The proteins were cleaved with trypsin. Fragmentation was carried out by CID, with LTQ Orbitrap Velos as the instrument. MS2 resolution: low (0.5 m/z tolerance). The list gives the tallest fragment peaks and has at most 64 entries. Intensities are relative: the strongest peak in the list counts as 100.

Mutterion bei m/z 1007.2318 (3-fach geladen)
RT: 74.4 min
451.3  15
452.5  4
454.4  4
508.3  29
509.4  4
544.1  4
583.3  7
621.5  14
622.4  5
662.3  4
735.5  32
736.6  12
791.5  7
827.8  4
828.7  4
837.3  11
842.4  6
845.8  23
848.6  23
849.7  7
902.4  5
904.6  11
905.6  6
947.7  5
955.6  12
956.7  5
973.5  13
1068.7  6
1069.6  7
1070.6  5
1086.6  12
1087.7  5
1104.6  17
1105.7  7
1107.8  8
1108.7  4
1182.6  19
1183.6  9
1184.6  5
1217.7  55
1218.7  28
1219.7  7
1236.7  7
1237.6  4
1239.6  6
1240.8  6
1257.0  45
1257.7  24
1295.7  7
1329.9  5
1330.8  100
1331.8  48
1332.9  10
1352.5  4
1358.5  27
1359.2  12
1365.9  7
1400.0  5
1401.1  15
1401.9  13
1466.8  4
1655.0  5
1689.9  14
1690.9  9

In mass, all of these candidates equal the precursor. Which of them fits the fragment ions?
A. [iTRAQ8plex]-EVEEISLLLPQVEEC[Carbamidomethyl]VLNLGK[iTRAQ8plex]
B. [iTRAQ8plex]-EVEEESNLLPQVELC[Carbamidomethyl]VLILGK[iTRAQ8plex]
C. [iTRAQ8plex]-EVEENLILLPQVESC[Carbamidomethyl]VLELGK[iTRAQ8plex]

(A)
Matches among the b and y ions: 19 for A, 7 for B and 6 for C.

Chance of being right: 99%
Peaks accounted for:
  1330.8 b9
  1217.7 b8
  1331.8 b9 isotope
  1257.0 b19++
  735.5 y4
  508.3 y2
  848.6 y5
  845.8 y12++
  1104.6 b7
  451.3 y1
  1689.9 y12
  621.5 y3
  973.5 b6-H2O
  1086.6 b16++ or b7-H2O
  736.6 y4 isotope
  904.6 b5
  1690.9 y12 isotope
  1107.8 y7
  1105.7 b7 isotope
  1365.9 y9
  849.7 y5 isotope
  791.5 b4
  1236.7 y8
  905.6 b5 isotope
  622.4 y3 isotope
  1655.0 b12
  947.7 y6
  509.4 y2 isotope
  662.3 b3
  1108.7 y7 isotope
  1237.6 y8 isotope